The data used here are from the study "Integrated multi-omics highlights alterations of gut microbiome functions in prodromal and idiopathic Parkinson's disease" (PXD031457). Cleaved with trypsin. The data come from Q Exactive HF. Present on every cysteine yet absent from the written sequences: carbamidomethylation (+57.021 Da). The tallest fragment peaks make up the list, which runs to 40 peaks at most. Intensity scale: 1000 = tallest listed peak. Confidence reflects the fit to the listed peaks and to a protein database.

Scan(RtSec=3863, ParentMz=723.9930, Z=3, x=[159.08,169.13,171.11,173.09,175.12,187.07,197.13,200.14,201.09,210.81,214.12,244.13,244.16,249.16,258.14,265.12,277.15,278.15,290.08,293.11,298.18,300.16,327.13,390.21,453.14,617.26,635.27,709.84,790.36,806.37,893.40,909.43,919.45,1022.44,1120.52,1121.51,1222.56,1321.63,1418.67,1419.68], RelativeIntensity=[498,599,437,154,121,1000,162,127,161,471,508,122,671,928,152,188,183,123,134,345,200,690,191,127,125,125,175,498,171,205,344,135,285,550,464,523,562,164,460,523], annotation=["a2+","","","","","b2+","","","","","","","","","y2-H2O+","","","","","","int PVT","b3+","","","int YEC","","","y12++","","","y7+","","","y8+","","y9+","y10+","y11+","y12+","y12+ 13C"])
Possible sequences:
#1 GELYECPVTVENEKDMEK: probable
Elemental formula: C91H144N22O35S2
Calculated monoisotopic mass: 2168.9606 Da
Cleavages seen: 8 of 17
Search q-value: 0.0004